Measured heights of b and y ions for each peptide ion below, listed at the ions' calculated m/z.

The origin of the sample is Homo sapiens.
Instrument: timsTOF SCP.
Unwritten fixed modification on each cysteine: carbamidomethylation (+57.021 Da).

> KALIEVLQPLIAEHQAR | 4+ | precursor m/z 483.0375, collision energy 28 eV
937.521 / 26% y8
824.437 / 47% y7
711.353 / 73% y6
640.316 / 50% y5
555.350 / 40% b5
517.791 / 100% y9^2
511.274 / 78% y4
412.722 / 71% y7^2

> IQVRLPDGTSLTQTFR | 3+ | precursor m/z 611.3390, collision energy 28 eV
1067.584 / 27% b10
1010.527 / 19% y9
980.552 / 42% b9
879.505 / 17% b8
852.457 / 18% y7
822.483 / 45% b7
795.934 / 70% y14^2
765.425 / 24% y6
755.915 / 30% b14^2
746.399 / 55% y13^2
652.341 / 79% y5
641.362 / 24% b12^2
611.807 / 34% y11^2
610.404 / 24% b5
590.838 / 61% b11^2
551.294 / 25% y4
534.296 / 63% b10^2
497.319 / 40% b4
490.780 / 38% b9^2
477.256 / 55% y8^2
426.732 / 10% y7^2
423.235 / 47% y3
411.745 / 51% b7^2
383.216 / 64% y6^2
341.218 / 40% b3
326.674 / 100% y5^2
322.187 / 40% y2

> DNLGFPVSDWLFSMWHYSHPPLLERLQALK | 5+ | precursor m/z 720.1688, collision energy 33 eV
1177.117 / 99% y19^2
901.507 / 69% y15^2
639.401 / 78% y11^2
547.251 / 48% b5
400.183 / 73% b4
331.234 / 60% y3
230.077 / 100% b2

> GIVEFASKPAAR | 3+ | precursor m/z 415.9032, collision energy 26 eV
976.521 / 42% y9
847.478 / 32% y8
832.456 / 37% b8
700.410 / 69% y7
629.373 / 51% y6
542.341 / 44% y5
538.298 / 83% y10^2
488.764 / 60% y9^2
424.243 / 100% y8^2
414.246 / 91% y4
317.193 / 72% y3

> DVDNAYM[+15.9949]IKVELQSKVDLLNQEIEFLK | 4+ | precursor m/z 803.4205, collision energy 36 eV
1246.704 / 50% y10
1217.120 / 87% b21^2
1096.069 / 83% b19^2
1023.560 / 63% y17^2
1020.536 / 20% y8
982.985 / 80% b17^2
938.392 / 64% b8
906.493 / 68% y7
902.496 / 33% y15^2
875.938 / 65% b15^2
778.435 / 59% y6
678.273 / 87% b6
649.392 / 46% y5
583.282 / 70% b10^2
536.308 / 63% y4
515.210 / 100% b5
453.750 / 20% y7^2
444.173 / 76% b4
330.130 / 77% b3

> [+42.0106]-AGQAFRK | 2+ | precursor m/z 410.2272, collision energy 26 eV
706.399 / 30% y6
673.342 / 5% b6
649.378 / 9% y5
521.319 / 100% y4
517.241 / 2% b5
450.282 / 14% y3
370.172 / 3% b4
303.214 / 2% y2
299.135 / 8% b3

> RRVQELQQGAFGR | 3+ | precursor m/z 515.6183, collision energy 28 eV
876.469 / 41% y8
763.385 / 34% y7
694.873 / 56% y12^2
685.868 / 49% b12^2
657.357 / 63% b11^2
635.326 / 26% y6
583.823 / 57% b10^2
548.305 / 61% b9^2
519.794 / 94% b8^2
507.267 / 100% y5
450.246 / 50% y4
438.738 / 54% y8^2
412.278 / 50% b3
391.735 / 41% b6^2
379.209 / 33% y3
335.193 / 87% b5^2

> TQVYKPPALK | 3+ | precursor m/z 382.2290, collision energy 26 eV
816.498 / 36% y7
653.434 / 40% y6
525.340 / 100% y5
522.316 / 44% y9^2
428.287 / 69% y4
260.197 / 52% y2